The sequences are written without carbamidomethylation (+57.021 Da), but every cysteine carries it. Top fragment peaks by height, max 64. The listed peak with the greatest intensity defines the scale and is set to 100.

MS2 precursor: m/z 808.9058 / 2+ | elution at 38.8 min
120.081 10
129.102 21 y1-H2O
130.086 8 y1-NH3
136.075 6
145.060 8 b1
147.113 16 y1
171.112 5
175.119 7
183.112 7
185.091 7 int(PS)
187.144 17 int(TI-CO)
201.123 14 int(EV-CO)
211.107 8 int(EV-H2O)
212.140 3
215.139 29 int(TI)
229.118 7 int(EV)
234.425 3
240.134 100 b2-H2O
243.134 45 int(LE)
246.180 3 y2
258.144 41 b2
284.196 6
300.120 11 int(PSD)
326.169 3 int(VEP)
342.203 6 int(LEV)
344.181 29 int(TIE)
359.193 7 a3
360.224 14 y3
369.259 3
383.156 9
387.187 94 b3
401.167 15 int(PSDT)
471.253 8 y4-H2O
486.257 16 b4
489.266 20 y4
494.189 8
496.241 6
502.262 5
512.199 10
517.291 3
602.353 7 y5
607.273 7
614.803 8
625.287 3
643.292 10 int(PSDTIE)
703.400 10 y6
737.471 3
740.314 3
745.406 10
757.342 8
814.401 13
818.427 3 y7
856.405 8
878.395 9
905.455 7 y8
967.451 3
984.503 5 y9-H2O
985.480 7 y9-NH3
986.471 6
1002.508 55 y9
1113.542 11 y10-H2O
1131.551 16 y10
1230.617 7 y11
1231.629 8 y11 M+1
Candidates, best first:
1) (+43.01)-TLEVEPSDTIENVK [99%]
Formula: C68H113N17O28
Mass error: +1.8 ppm
Matched intensity: 80%
Bond coverage: 13 of 13
Residues the ladder does not order: none

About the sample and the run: The material is from Homo sapiens. Precursors were fragmented using HCD.